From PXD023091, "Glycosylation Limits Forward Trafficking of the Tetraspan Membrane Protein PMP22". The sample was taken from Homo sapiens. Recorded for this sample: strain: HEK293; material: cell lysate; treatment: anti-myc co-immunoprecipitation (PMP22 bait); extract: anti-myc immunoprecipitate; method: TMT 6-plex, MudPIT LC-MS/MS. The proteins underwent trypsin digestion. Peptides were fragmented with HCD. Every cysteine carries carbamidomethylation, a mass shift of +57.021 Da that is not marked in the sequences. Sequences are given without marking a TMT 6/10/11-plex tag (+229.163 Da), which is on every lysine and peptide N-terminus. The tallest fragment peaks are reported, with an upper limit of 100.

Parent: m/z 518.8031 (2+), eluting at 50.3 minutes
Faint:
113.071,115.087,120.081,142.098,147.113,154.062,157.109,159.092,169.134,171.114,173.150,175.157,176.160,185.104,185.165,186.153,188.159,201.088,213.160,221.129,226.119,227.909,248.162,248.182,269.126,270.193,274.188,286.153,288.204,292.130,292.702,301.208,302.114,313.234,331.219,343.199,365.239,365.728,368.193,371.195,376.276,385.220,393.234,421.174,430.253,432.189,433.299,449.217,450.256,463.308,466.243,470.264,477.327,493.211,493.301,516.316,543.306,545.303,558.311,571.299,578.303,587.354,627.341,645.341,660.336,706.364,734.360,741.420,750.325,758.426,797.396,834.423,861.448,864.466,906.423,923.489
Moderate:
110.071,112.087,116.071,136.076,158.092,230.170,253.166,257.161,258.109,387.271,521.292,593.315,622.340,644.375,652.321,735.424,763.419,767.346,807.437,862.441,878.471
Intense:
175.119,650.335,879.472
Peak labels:
175.119,y1
650.335,b4
230.170,whole tag
763.419,b5
521.292,b3
136.076,immonium Y
158.092,y1-17
644.375,y6
622.340,a4
387.271,y3
735.424,a5
257.161,y2-17
112.087,immonium R-17
258.109,GAE internal
450.256,b2
393.234,b1
365.239,a1
274.188,y2
493.301,a3
157.109,y1-18
185.165,IV-28 internal
587.354,y5
371.195,GAEI internal
516.316,y4
201.088,AE internal
213.160,IV internal
627.341,y6-17
Assignment: YGAEIVR (high)
Modified residues: only the fixed ones | Calculated monoisotopic mass: 1035.5916 Da | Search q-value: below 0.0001 | Protein match: Carbohydrate sulfotransferase 14 (CHST14, Q8NCH0) | Position in protein: 237-243 | Precursor neutral mass: 1035.592 Da | Stretches of unproven order: none